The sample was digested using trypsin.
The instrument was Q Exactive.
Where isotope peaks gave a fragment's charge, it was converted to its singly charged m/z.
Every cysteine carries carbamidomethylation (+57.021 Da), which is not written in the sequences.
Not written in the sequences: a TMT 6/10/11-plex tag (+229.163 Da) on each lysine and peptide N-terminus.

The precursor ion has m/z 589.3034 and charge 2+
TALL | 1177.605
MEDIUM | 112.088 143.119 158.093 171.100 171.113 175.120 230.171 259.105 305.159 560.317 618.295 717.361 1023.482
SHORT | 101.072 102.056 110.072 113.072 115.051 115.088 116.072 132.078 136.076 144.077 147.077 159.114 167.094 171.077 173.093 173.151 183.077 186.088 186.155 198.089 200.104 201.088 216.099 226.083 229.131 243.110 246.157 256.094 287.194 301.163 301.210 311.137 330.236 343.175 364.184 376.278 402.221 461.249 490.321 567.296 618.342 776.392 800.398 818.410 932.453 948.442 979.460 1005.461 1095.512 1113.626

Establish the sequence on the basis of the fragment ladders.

The precursor's neutral mass is 1176.592 Da, given m/z 589.3034 and charge 2+.

y ladder from the C-terminus, baseline water + proton = 19.018:
y1 175.120: +156.102 = R
y2 246.157: +71.037 = A
y4 461.249: +215.092 = perhaps N + T, or Q + S (order unknown)
y5 560.317: +99.068 = V
y7 776.392: +216.075 = perhaps D + T, or E + S (order unknown)
The gap from the last y ion to the whole peptide (MH+) is 401.21, which corresponds to perhaps D + G, after taking off the terminal +229.16 (order unknown)

In the b series, reading runs from the N-terminus and begins at a proton (1.007):
b1 287.194: +286.187 = G with the terminal +229.16
b2 402.221: +115.027 = D
b4 618.295: +216.074 = perhaps D + T, or E + S (order unknown)
b5 717.361: +99.066 = V
b6 818.410: +101.049 = T
b7 932.453: +114.043 = N
Delta mass, final b ion to full peptide (MH+ minus water): 227.14 = perhaps A + R, or L/I + N, or Q + V (order unknown)

What the steps support is GD<216.074>VTNAR; they leave the rest open.

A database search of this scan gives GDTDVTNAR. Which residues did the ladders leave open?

The gap of 216.074 is TD, calculated 216.075.
Peptide mass: 1176.594 Da (calculated).

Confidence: confident, 99%
What each peak is: 1177.605 precursor; 618.295 b4; 230.171 intact tag; 175.120 y1; 560.317 y5; 112.088 immonium R-NH3; 158.093 y1-NH3; 717.361 b5; 776.392 y7; 402.221 b2; 932.453 b7; 343.175 y3-NH3; 229.131 y2-NH3; 461.249 y4; 246.157 y2; 800.398 b6-H2O; 818.410 b6; 287.194 b1